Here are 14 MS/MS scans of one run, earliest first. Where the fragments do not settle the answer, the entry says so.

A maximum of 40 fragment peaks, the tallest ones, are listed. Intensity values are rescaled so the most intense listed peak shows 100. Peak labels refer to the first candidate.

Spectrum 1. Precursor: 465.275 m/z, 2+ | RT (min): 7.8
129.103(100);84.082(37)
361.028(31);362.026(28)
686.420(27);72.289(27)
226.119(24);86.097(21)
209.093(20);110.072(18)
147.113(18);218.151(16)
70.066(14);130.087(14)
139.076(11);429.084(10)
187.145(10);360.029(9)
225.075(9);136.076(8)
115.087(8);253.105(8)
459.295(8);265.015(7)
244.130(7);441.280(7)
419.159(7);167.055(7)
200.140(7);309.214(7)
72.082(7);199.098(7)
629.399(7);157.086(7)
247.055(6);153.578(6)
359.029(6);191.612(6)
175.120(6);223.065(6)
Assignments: 147.113 (y1 +K); 218.151 (y2 +A); 459.295 (y5 +AGL); 629.399 (y7 +AV); 686.420 (y8 +G); 244.130 (b2 +DK); 129.103 (y1-18); 130.087 (y1-17); 200.140 (y2-18); 226.119 (b2-18); 72.082 (immonium V); 84.082 (immonium K-17); 86.097 (immonium L/I)
Shortlist:
* DKGAVAGLAK, 99%

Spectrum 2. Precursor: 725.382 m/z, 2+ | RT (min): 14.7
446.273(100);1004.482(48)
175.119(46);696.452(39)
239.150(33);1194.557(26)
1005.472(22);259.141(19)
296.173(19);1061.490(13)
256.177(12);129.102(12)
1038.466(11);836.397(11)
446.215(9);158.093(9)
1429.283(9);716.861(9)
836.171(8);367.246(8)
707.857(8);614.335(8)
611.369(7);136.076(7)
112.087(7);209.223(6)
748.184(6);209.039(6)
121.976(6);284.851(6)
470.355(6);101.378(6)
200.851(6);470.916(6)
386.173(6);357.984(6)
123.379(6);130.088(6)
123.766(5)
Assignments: 175.119 (y1 +R); 446.273 (y4 +GLT); 836.397 (y8); 1038.466 (y10 +AM); 1194.557 (y12 +GV); 256.177 (b2 +VR); 614.335 (b6); 1004.482 (b10); 1061.490 (b11 +G); 158.093 (y1-17); 259.141 (y2-17); 239.150 (b2-17); 296.173 (b3-17); 716.861 (p-17^2+); 112.087 (immonium R-17)
Shortlist:
* VRGVAMSSTDGLTR, 90%

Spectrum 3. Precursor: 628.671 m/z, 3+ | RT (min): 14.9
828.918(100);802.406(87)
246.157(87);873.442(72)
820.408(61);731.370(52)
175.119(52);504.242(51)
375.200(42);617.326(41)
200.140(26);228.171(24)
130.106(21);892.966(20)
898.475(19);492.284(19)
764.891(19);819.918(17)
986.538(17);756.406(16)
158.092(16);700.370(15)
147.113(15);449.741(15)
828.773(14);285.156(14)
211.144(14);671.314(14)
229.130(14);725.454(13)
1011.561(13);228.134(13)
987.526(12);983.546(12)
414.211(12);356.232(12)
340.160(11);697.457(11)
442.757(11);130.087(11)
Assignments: 175.119 (y1 +R); 246.157 (y2 +A); 375.200 (y3 +E); 504.242 (y4 +E); 617.326 (y5 +L); 731.370 (y6 +N); 802.406 (y7 +A); 873.442 (y8 +A); 700.370 (y12^2+); 764.891 (y13^2+ +E); 828.918 (y14^2+ +Q); 892.966 (y15^2+ +K); 228.171 (b2 +VK); 356.232 (b3 +Q); 898.475 (b7); 449.741 (b7^2+); 1011.561 (b8 +L); 158.092 (y1-17); 229.130 (y2-17); 820.408 (y14-17^2+); 211.144 (b2-17); 200.140 (int. NL-28); 228.134 (int. NL); 414.211 (int. QER)
Shortlist:
* VKQEREQLAANLEEAR, 99%

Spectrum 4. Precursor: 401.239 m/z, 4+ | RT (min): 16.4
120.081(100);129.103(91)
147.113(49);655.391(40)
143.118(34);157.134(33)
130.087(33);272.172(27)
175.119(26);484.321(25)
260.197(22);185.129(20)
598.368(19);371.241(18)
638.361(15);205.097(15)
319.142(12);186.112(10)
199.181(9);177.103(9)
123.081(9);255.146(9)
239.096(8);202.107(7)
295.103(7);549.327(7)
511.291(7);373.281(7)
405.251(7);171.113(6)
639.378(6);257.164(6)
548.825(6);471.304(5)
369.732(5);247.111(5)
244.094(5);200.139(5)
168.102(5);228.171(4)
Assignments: 147.113 (y1 +K); 260.197 (y2 +I); 373.281 (y3 +I); 185.129 (b2 +LA); 129.103 (y1-18); 130.087 (y1-17); 484.321 (y4-17); 157.134 (a2)
Shortlist:
* LAVKDKALM(ox)DQIIK, 90%
Probably mixed in: FGNLVPR [z=2] - 175.119 (y1); 205.097 (b2); 272.172 (y2); 319.142 (b3); 371.241 (y3); 598.368 (y5); 655.391 (y6)

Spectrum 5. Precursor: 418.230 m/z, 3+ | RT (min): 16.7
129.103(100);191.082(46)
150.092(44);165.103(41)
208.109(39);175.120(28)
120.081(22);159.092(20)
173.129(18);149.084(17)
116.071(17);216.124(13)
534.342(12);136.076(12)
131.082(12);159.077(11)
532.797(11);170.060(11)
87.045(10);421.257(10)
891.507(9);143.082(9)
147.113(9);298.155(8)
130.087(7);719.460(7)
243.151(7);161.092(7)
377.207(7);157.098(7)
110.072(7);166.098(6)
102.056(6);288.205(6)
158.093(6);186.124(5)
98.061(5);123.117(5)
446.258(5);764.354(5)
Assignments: 175.120 (y1 +R); 532.797 (y9^2+); 158.093 (y1-17); 161.092 (a2); 120.081 (immonium F)
Shortlist:
* STTGRLDVFTR, 60%
Probably mixed in: TGSIGDGKIFVR [z=3] - 159.077 (b2); 421.257 (y3); 534.342 (y4); 719.460 (y6); 891.507 (y8)

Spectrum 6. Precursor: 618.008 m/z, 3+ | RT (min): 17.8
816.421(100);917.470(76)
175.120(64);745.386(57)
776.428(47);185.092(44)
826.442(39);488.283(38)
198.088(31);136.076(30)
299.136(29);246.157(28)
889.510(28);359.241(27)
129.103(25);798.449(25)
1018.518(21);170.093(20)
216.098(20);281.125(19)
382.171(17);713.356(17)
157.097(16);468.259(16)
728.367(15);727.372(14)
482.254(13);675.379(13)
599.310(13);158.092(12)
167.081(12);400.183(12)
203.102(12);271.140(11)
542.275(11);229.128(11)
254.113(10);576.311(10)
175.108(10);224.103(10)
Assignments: 175.120 (y1 +R); 576.311 (y5); 675.379 (y6 +V); 776.428 (y7 +T); 889.510 (y8 +L); 713.356 (b6); 826.442 (b7 +L); 482.254 (b8^2+ +H); 158.092 (y1-17); 798.449 (a7)
Shortlist:
* IREGEQLHLTVNSVTR, 90%

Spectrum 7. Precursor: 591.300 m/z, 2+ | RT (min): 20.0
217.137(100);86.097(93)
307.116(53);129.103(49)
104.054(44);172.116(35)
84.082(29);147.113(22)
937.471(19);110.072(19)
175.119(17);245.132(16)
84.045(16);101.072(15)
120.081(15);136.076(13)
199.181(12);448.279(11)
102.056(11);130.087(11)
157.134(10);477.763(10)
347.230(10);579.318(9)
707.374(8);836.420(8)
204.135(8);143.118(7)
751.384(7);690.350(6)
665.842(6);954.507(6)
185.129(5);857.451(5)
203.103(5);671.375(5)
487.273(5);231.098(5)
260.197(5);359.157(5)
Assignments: 147.113 (y1 +K); 260.197 (y2 +L); 347.230 (y3 +S); 448.279 (y4 +T); 579.318 (y5 +M); 707.374 (y6 +Q); 836.420 (y7 +E); 937.471 (y8 +T); 245.132 (b2 +ML); 129.103 (y1-18); 130.087 (y1-17); 690.350 (y6-17); 217.137 (a2); 203.103 (int. TE-28); 231.098 (int. TE); 359.157 (int. TEQ); 84.045 (immonium E-18); 84.082 (immonium K-17); 86.097 (immonium L/I); 101.072 (immonium Q); 102.056 (immonium E); 104.054 (immonium M)
Shortlist:
* MLTEQMTSLK, 99%

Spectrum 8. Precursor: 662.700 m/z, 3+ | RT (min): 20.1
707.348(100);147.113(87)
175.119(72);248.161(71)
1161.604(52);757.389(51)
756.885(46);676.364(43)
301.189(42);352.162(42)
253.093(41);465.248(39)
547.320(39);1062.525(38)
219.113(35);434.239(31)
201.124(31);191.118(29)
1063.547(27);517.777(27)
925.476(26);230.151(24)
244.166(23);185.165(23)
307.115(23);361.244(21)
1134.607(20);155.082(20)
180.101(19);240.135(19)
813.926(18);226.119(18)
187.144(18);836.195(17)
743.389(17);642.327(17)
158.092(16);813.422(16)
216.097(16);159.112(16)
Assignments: 147.113 (y1 +K); 248.161 (y2 +T); 361.244 (y3 +I); 925.476 (b9); 1062.525 (b10 +H); 1161.604 (b11 +V); 707.348 (b13^2+ +HD); 756.885 (b14^2+ +V); 813.422 (b15^2+ +I); 230.151 (y2-18); 352.162 (int. VHD); 465.248 (int. HDVI); 757.389 (b14^2+ M+1); 813.926 (b15^2+ M+1)
Shortlist:
* (pyro)-QTVAGLRESHVHDVIITK, 90%

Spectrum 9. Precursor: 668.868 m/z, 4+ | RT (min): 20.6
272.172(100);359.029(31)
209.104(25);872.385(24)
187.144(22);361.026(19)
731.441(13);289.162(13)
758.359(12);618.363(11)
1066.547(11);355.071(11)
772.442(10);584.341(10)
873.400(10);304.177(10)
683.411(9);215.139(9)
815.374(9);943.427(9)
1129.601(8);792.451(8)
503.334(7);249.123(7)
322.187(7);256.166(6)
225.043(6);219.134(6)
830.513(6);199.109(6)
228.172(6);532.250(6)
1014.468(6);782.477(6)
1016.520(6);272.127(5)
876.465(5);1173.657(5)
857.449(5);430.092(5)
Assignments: 503.334 (y4); 618.363 (y5 +D); 731.441 (y6 +L); 830.513 (y7 +V); 1173.657 (y10 +SQQ); 584.341 (b6); 683.411 (b7 +V); 782.477 (b8 +V)
Shortlist:
* KAGVDLVVVDTAHGHSQQVLDTVKR, 90%

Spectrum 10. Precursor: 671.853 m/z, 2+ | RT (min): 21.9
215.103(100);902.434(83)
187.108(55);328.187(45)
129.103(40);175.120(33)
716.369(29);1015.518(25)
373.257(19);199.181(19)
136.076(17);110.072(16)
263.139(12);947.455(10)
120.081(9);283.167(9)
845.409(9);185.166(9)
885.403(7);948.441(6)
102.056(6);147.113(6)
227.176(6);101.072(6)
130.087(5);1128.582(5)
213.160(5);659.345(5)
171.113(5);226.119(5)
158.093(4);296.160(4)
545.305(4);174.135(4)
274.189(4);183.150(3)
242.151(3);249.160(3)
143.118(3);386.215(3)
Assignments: 175.120 (y1 +R); 274.189 (y2 +V); 373.257 (y3 +V); 545.305 (y5 +GD); 659.345 (y6 +N); 716.369 (y7 +G); 845.409 (y8 +E); 902.434 (y9 +G); 1015.518 (y10 +I); 215.103 (b2 +DV); 328.187 (b3 +L); 158.093 (y1-17); 885.403 (y9-17); 187.108 (a2); 143.118 (int. IG-28); 171.113 (int. IG); 185.166 (int. VL-28); 199.181 (int. LI-28); 213.160 (int. VL); 227.176 (int. LI); 102.056 (immonium E)
Shortlist:
* DVLIGEGNGDVVR, 99%

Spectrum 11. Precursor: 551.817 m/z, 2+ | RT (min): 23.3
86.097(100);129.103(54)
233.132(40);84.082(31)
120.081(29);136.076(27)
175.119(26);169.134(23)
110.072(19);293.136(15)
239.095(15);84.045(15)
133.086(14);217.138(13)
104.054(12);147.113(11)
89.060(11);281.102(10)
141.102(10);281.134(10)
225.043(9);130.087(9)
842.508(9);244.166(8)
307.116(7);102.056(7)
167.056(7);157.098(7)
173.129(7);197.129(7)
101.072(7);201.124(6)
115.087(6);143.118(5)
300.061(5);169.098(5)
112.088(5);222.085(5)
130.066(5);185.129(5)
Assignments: 147.113 (y1 +K); 842.508 (y8); 129.103 (y1-18); 130.087 (y1-17); 201.124 (y2-17); 197.129 (b2-64); 233.132 (a2); 84.045 (immonium E-18); 84.082 (immonium K-17); 86.097 (immonium L/I); 102.056 (immonium E); 104.054 (immonium M)
Shortlist:
* M(ox)LPALETLAK, 60%

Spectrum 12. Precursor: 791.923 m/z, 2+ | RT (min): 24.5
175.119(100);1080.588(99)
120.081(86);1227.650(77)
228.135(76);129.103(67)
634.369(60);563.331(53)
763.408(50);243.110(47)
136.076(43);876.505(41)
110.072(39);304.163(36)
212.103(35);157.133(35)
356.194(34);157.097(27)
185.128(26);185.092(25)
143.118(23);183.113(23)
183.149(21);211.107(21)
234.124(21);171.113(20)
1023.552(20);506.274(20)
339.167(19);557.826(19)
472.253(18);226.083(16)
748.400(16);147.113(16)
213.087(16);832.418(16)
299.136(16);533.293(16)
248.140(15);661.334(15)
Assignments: 147.113 (y1 +K); 563.331 (y4 +PYR); 634.369 (y5 +A); 763.408 (y6 +E); 876.505 (y7 +I); 1023.552 (y8 +F); 1080.588 (y9 +G); 1227.650 (y10 +F); 228.135 (b2 +IN); 356.194 (b3 +Q); 129.103 (y1-18); 211.107 (b2-17); 339.167 (b3-17); 243.110 (int. NQ); 120.081 (immonium F); 136.076 (immonium Y)
Shortlist:
* INQFGFIEAPYRK, 99%

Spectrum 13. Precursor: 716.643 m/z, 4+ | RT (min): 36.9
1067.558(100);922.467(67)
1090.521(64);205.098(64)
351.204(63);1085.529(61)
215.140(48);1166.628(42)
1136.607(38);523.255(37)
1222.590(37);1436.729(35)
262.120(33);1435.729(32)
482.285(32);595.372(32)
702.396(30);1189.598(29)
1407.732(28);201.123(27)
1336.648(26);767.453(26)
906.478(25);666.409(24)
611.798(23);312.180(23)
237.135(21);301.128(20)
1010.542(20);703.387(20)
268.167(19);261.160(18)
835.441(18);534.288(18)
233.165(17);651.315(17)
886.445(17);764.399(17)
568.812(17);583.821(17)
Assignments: 312.180 (y2 +HR); 482.285 (y4 +AV); 595.372 (y5 +L); 666.409 (y6 +A); 767.453 (y7 +T); 1010.542 (y10 +GGE); 1067.558 (y11 +G); 534.288 (y11^2+); 1166.628 (y12 +V); 583.821 (y12^2+); 1136.607 (b12); 568.812 (b12^2+)
Shortlist:
* GTLSIAHSIANAYALTIVGGGETALAVHR, 90%
Probably mixed in: GFGFIRLDSGEDVFVHYSALQGDGFK [z=4] - 205.098 (b2); 262.120 (b3); 351.204 (y3); 523.255 (y5); 651.315 (y6); 764.399 (y7); 922.467 (y9); 1085.529 (y10); 1222.590 (y11)

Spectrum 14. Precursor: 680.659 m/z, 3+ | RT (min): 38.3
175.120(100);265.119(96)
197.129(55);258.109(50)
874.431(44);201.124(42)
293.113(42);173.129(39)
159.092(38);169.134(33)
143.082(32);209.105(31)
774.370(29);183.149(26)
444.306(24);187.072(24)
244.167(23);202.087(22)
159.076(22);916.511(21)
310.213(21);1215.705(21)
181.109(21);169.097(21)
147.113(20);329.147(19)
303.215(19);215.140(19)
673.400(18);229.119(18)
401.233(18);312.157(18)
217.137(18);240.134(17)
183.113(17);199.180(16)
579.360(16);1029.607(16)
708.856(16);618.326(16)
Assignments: 175.120 (y1 +R); 444.306 (y3 +LR); 401.233 (y6^2+ +LED); 708.856 (y11^2+); 774.370 (y12^2+ +M); 874.431 (y14^2+ +SL); 293.113 (b2 +YE); 265.119 (a2)
Shortlist:
* YESLMEELEDLEDLRR, 90%

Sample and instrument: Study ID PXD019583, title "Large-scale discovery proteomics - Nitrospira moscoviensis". Taxon: Nitrospira moscoviensis. The sample: strain: M-1; genome: NZ_CP011801.1; material: cells; medium: NOB mineral salts medium with nitrite; setting: membrane bioreactor, steady state; extract: membrane protein fraction (DDM solubilised). Digestion enzyme: trypsin. Instrument: Q Exactive.